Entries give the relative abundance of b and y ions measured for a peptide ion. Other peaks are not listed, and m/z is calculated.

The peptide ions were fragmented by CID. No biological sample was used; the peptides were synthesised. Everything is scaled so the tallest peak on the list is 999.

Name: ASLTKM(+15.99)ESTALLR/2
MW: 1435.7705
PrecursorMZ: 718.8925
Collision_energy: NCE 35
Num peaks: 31
272.160 35 b3+
288.203 76 y2+
373.208 216 b4+
389.194 126 b7++
395.227 8 y7++
401.287 104 y3+
468.745 21 y8++
472.324 128 y4+
483.234 87 b9++
501.303 120 b5+
518.753 21 b10++
532.792 265 y9++
573.372 166 y5+
575.295 24 b11++
583.316 501 y10++
639.858 386 y11++
648.339 114 b6+
660.404 885 y6+
683.374 275 y12++
777.381 117 b7+
789.446 426 y7+
864.413 30 b8+
936.482 999 y8+
965.461 35 b9+
1036.498 42 b10+
1064.577 348 y9+
1149.582 76 b11+
1165.625 141 y10+
1262.666 105 b12+
1278.709 23 y11+
1365.741 2 y12+

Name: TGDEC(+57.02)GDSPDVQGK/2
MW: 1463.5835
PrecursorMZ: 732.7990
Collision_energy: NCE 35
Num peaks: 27
204.134 1 y2+
274.103 93 b3+
332.193 280 y3+
403.146 145 b4+
423.204 2 y8++
431.261 322 y4+
531.730 64 y10++
546.288 147 y5+
563.177 183 b5+
596.251 89 y11++
620.198 53 b6+
643.341 999 y6+
653.764 127 y12++
682.275 76 y13++
735.225 10 b7+
822.257 327 b8+
845.400 194 y8+
902.421 941 y9+
919.310 12 b9+
1034.337 212 b10+
1062.452 706 y10+
1133.405 455 b11+
1191.495 104 y11+
1261.464 344 b12+
1306.522 36 y12+
1318.485 49 b13+
1363.543 2 y13+

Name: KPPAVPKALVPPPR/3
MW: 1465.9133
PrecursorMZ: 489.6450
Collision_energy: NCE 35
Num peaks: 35
175.119 11 y1+
185.116 31 y3++
226.155 84 b2+
233.642 138 y4++
247.160 1 b5++
272.172 9 y2+
283.176 19 y5++
295.687 4 b6++
323.208 4 b3+
359.734 8 b7++
369.224 45 y3+
375.237 13 y7++
394.245 24 b4+
395.253 38 b8++
439.285 4 y8++
451.795 84 b9++
466.277 999 y4+
493.313 66 b5+
501.329 165 b10++
549.855 19 b11++
565.346 102 y5+
572.864 8 y11++
590.366 29 b6+
598.382 3 b12++
621.390 263 y12++
646.908 5 b13++
669.916 238 y13++
678.430 58 y6+
718.461 72 b7+
749.467 40 y7+
789.498 18 b8+
902.582 8 b9+
974.615 9 y9+
1001.651 25 b10+
1073.683 1 y10+

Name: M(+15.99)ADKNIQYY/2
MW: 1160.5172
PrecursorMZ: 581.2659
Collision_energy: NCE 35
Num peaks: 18
182.081 31 y1+
219.080 13 b2+
334.107 9 b3+
345.145 506 y2+
345.168 506 b6++
409.197 128 b7++
462.202 10 b4+
473.203 101 y3+
490.729 999 b8++
507.748 2 y8++
576.245 2 b5+
689.329 110 b6+
700.330 6 y5+
817.387 700 b7+
828.425 20 y6+
943.452 25 y7+
980.451 93 b8+
1014.489 3 y8+

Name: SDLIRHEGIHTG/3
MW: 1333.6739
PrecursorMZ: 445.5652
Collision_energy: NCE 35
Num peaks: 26
157.577 128 y3++
177.087 155 y2+
242.629 3 y5++
307.151 5 y6++
314.146 47 y3+
316.150 152 b3+
361.701 4 b6++
429.234 39 b4+
453.731 204 y8++
454.733 66 b8++
484.251 130 y5+
510.273 615 y9++
511.275 170 b9++
566.815 876 y10++
579.804 999 b10++
585.336 100 b5+
613.294 77 y6+
624.328 244 y11++
630.328 11 b11++
722.394 79 b6+
750.353 23 y7+
851.437 7 b7+
906.454 2 y8+
908.458 4 b8+
1019.538 1 y9+
1021.543 49 b9+

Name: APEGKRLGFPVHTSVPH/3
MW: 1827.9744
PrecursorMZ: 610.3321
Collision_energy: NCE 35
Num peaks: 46
220.119 2 y4++
242.132 2 b5++
253.130 264 y2+
298.140 18 b3+
320.182 2 b6++
339.172 107 y6++
352.198 16 y3+
355.161 6 b4+
376.724 5 b7++
388.706 11 y7++
405.235 3 b8++
437.233 68 y8++
439.230 29 y4+
478.769 64 b9++
483.256 21 b5+
510.767 12 y9++
527.296 43 b10++
539.277 18 y10++
540.278 115 y5+
576.830 125 b11++
595.819 63 y11++
639.357 12 b6+
645.359 287 b12++
673.870 35 y12++
677.337 119 y6+
695.883 114 b13++
737.917 26 y13++
739.399 116 b14++
752.441 12 b7+
766.428 158 y14++
776.405 43 y7+
788.933 999 b15++
809.463 20 b8+
830.950 155 y15++
837.460 335 b16++
873.458 38 y8+
879.476 20 y16++
956.531 114 b9+
1020.526 2 y9+
1053.584 6 b10+
1077.548 5 y10+
1152.652 70 b11+
1190.632 1 y11+
1289.711 1 b12+
1390.759 3 b13+
1477.791 1 b14+

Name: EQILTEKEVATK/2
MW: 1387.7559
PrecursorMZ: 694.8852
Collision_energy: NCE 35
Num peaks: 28
248.160 43 y2+
258.108 67 b2+
319.198 72 y3+
338.205 12 y6++
371.193 105 b3+
418.266 141 y4+
453.251 24 y8++
484.277 53 b4+
486.256 46 b8++
509.793 104 y9++
535.790 24 b9++
547.309 118 y5+
566.335 152 y10++
571.309 7 b10++
585.324 34 b5+
630.364 999 y11++
675.404 147 y6+
714.367 37 b6+
804.446 164 y7+
842.462 24 b7+
905.494 615 y8+
971.504 79 b8+
1018.578 321 y9+
1070.573 50 b9+
1131.662 228 y10+
1141.610 90 b10+
1242.658 83 b11+
1259.721 20 y11+

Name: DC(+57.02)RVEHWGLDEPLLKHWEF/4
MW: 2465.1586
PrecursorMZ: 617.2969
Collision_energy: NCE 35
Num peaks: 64
216.587 6 b3++
249.459 5 y5+++
266.121 6 b4++
266.450 6 b6+++
276.065 9 b2+
287.154 3 y6+++
295.129 15 y2+
328.477 5 b7+++
330.642 6 b5++
347.484 6 b8+++
357.199 7 y8+++
373.685 9 y5++
385.178 85 b9+++
399.172 61 b6++
423.521 9 b10+++
430.227 39 y6++
432.166 15 b3+
438.556 13 y10+++
466.535 20 b11+++
481.208 43 y3+
495.258 15 y12+++
498.886 75 b12+++
520.722 95 b8++
531.234 22 b4+
557.284 62 y13+++
574.275 27 b14+++
577.264 209 b9++
599.816 211 y9++
602.970 92 y14+++
618.267 28 y4+
634.777 276 b10++
645.984 14 y15+++
657.330 496 y10++
660.277 152 b5+
679.007 22 y16+++
699.299 999 b11++
713.872 37 y11++
731.041 37 y17+++
742.383 323 y12++
746.362 118 y5+
747.825 134 b12++
784.385 14 y18+++
797.336 223 b6+
804.367 244 b13++
835.422 211 y13++
859.446 129 y6+
860.909 108 b14++
924.957 26 b15++
968.473 7 y15++
972.530 22 y7+
983.415 17 b7+
993.486 7 b16++
1040.437 4 b8+
1069.583 66 y8+
1086.526 5 b17++
1153.521 4 b9+
1198.625 3 y9+
1268.548 6 b10+
1313.652 1 y10+
1397.590 5 b11+
1426.737 1 y11+
1483.758 1 y12+
1607.727 1 b13+
1720.811 1 b14+

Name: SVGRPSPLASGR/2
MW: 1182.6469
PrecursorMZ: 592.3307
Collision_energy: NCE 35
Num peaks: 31
175.119 21 y1+
187.108 31 b2+
232.140 14 y2+
244.129 16 b3+
300.677 9 y6++
319.172 32 y3+
341.188 28 b7++
344.193 3 y7++
390.210 44 y4+
392.719 43 y8++
397.730 11 b8++
400.230 257 b4+
433.248 46 b9++
470.770 34 y9++
497.283 18 b5+
499.281 40 y10++
503.294 44 y5+
505.275 27 b11++
548.815 57 y11++
584.315 146 b6+
600.346 89 y6+
681.368 17 b7+
687.378 39 y7+
784.431 999 y8+
794.452 94 b8+
865.489 145 b9+
940.532 5 y9+
952.521 62 b10+
997.554 7 y10+
1009.543 99 b11+
1096.622 1 y11+

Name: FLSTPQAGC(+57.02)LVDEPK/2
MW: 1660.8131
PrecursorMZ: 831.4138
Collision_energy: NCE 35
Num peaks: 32
244.166 19 y2+
261.160 40 b2+
348.192 20 b3+
373.208 36 y3+
449.239 49 b4+
459.223 1 y8++
488.235 79 y4+
546.292 2 b5+
558.771 3 y10++
587.304 42 y5+
607.298 652 y11++
657.822 198 y12++
674.351 27 b6+
700.388 45 y6+
701.338 141 y13++
745.388 35 b7+
757.880 21 y14++
802.409 10 b8+
860.418 56 y7+
917.440 264 y8+
962.440 12 b9+
988.477 137 y9+
1075.524 13 b10+
1116.535 29 y10+
1174.593 44 b11+
1213.588 999 y11+
1289.620 87 b12+
1314.636 67 y12+
1401.668 139 y13+
1418.662 74 b13+
1514.752 1 y14+
1515.715 2 b14+